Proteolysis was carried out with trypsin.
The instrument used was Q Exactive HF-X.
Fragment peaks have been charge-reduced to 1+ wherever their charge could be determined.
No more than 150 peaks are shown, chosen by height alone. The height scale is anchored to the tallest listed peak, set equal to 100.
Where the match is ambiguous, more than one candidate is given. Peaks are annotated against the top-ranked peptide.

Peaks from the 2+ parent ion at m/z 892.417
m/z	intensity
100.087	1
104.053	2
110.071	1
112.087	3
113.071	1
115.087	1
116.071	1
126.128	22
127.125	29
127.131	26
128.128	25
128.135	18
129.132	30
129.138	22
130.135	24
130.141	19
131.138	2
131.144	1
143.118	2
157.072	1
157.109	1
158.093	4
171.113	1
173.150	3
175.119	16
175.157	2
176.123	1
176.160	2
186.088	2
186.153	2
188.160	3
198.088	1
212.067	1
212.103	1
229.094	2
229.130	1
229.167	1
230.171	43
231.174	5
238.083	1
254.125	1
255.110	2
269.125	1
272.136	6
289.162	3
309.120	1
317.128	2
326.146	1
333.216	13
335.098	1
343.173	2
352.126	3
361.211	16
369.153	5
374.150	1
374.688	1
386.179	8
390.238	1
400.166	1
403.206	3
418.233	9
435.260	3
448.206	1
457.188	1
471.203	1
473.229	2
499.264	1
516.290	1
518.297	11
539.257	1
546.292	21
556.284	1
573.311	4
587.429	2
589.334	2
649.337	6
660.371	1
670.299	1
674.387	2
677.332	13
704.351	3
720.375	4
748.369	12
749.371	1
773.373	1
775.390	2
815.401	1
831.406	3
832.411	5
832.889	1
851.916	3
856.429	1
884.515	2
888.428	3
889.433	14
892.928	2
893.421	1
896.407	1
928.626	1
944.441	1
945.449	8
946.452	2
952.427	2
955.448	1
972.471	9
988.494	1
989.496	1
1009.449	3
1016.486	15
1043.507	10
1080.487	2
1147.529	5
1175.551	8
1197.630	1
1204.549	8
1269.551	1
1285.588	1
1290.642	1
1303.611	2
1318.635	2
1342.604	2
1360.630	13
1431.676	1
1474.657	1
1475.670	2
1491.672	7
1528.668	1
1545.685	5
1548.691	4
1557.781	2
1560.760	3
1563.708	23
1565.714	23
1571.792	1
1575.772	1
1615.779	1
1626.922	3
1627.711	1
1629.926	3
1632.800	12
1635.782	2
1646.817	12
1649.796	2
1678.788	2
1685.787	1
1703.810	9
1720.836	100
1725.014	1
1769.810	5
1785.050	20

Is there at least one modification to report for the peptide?
Yes. On the peptide: a TMT 6/10/11-plex tag on the N-terminus and oxidation on M6.

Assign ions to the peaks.
y_1 +R = 175.119 | y_2 +N = 289.162 | y_3 +N = 403.206 | y_4 +I = 516.290 | y_5 +G = 573.311 | y_6 +M = 704.351 | y_7 +A = 775.390 | y_8 +G = 832.411 | y_9 +G = 889.433 | b_1 +[TMT6plex]-M = 361.211 | b_2 +G = 418.233 | b_3 +Q = 546.292 | b_4 +M = 677.332 | b_5 +A = 748.369 | b_7 +M[Oxidation]G = 952.427 | b_8 +G = 1009.449 | b_9 +A = 1080.487 | y_1-H2O = 157.109 | y_1-NH3 = 158.093 | y_2-NH3 = 272.136 | y_3-NH3 = 386.179 | y_4-NH3 = 499.264 | y_5-NH3 = 556.284 | y_10-CH4SO = 972.471 | y_11-CH4SO = 1043.507 | b_6-CH4SO = 831.406 | b_7-CH4SO = 888.428 | b_8-CH4SO = 945.449 | b_9-CH4SO = 1016.486 | b_10-CH4SO = 1147.529 | b_11-CH4SO = 1204.549 | b_13-CH4SO = 1431.676 | a_1 = 333.216 | a_2 = 390.238 | a_3 = 518.297 | a_4 = 649.337 | a_5 = 720.375 | int GGA = 186.088 | int GQM = 317.128 | imm(M) = 104.053 | imm(R-NH3) = 112.087 | intact tag = 230.171 | reporter = 126.128 | reporter = 127.125 | reporter = 127.131 | reporter = 128.128 | reporter = 128.135 | reporter = 129.132 | reporter = 129.138 | reporter = 130.135 | reporter = 130.141 | reporter = 131.138 | reporter = 131.144 | y_1 M+1 = 176.123 | intact tag M+1 = 231.174 | b_5 M+1 = 749.371 | b_8-CH4SO M+1 = 946.452

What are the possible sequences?
- [TMT6plex]-MGQMAM[Oxidation]GGAMGINNR (confidence 99%)